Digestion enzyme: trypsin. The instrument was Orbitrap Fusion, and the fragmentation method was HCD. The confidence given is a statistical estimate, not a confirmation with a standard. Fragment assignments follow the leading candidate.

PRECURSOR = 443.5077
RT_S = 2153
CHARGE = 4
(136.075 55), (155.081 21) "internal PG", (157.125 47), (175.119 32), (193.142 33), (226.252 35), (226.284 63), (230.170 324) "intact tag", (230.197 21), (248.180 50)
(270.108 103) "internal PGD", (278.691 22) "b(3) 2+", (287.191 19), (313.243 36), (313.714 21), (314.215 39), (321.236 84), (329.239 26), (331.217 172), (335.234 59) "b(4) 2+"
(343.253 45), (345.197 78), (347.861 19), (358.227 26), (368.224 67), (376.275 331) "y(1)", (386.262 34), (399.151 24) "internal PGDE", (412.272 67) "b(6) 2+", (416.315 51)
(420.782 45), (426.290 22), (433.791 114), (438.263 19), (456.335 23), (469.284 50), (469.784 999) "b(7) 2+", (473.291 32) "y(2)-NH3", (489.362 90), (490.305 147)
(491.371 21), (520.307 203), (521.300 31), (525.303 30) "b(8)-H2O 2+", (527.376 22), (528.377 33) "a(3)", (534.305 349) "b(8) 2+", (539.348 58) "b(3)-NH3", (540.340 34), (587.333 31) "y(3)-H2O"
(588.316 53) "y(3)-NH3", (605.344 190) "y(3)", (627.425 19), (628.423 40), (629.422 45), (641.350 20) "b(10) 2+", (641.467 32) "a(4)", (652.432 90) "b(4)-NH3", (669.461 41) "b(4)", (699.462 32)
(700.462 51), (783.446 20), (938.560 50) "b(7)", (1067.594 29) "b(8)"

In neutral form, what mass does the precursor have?
1770.002 Da; that is (m/z − 1.00728) times 4.

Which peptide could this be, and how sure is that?
(+229.16)-RLGLPGDEVDNK(+229.16) [99%]

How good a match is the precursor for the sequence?
Computed m/z 443.5083, giving -1.4 ppm error.

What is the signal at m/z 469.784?
Assignment for m/z 469.784: b(7) 2+, i.e. the first 7 residues (RLGLPGD), charge 2+.